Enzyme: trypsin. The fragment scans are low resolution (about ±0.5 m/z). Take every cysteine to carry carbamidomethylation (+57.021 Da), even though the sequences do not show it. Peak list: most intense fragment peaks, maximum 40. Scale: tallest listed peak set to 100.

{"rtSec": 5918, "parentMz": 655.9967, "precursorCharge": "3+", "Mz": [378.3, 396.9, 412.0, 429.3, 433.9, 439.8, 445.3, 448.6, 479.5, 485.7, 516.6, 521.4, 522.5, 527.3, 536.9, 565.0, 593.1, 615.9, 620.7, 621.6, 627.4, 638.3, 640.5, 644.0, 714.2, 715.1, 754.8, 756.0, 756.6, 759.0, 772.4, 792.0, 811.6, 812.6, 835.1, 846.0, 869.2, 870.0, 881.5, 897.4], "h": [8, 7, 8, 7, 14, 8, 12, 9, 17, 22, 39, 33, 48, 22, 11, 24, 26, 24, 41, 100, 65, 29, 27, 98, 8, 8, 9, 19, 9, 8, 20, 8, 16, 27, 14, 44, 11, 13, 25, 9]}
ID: GFAFDIPGFYDSGFLKGK (good)
PTMs: none
Elemental formula: C96H132N20O25
Calculated mass: 1964.9672 Da
Precursor mass error: +0.5 ppm
Matched intensity: 14%
Bonds covered: 6 of 17
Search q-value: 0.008
Measured neutral mass: 1964.968 Da
Stretches of unproven order: G1-F2, I6-D11, S12-F14, L15-K18
Peak assignments: 846.0 [y15++]; 881.5 [y16++]; 615.9 [b11++]; 772.4 [y14++]; 445.3 [y4]; 715.1 [y13++]